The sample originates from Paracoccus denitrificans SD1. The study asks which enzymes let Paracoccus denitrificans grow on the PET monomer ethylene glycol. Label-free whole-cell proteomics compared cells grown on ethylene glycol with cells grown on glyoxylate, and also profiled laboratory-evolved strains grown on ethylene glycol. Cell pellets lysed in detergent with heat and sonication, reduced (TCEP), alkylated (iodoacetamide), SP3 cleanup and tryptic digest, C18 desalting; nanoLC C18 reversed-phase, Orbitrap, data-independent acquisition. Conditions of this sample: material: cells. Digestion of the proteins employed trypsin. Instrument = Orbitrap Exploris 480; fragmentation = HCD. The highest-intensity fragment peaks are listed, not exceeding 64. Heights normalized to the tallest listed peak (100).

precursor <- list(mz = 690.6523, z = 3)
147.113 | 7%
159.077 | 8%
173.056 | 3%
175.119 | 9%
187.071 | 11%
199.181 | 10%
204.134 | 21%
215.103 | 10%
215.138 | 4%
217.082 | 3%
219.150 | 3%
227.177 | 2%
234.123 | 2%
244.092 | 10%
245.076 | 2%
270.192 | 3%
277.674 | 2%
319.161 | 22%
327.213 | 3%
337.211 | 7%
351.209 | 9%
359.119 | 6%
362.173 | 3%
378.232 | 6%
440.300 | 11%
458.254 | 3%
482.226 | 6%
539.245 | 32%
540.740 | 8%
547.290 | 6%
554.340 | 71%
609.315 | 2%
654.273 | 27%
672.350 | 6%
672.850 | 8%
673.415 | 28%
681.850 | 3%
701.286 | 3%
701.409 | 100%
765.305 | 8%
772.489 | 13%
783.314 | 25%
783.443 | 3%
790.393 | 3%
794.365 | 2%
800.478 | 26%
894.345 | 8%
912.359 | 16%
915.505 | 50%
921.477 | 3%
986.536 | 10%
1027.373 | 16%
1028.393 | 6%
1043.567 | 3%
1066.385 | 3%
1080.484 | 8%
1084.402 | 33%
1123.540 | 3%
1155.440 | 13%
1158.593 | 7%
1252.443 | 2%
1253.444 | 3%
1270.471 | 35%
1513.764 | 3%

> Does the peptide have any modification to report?
No, none to report.

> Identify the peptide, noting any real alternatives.
RIGLNFVDAGDEEDGYDGK (0.99)

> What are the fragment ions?
- 701.409: b6
- 554.340: b5
- 915.505: b8
- 1270.471: y12
- 1084.402: y10
- 539.245: y5
- 673.415: a6
- 654.273: y6
- 800.478: b7
- 783.314: y7
- 319.161: y3
- 204.134: y2
- 912.359: y8
- 1155.440: y11
- 440.300: b4
- 187.071: int. DA
- 244.092: int. DAG
- 215.103: int. VD
- 986.536: b9
- 351.209: b6++
- 159.077: int. DA-CO
- 894.345: y8-H2O
- 765.305: y7-H2O
- 147.113: y1
- 1158.593: b11
- 359.119: int. DAGD
- 482.226: y4
- 1043.567: b10
- 458.254: b8++
- 173.056: int. GD
- 1066.385: y10-H2O
- 362.173: int. FVD
- 783.443: b7-NH3
- 1253.444: y12-NH3
- 217.082: int. DE-CO
- 327.213: b3
- 270.192: b2
- 245.076: int. DE
- 277.674: b5++

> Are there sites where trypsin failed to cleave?
n = 1; after R1.

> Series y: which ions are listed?
y1, y2, y3, y4, y5, y6, y7, y8, y10, y11 and y12.

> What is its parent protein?
Outer membrane porin (Pden_2763, A1B5Q3), residues 285 to 303.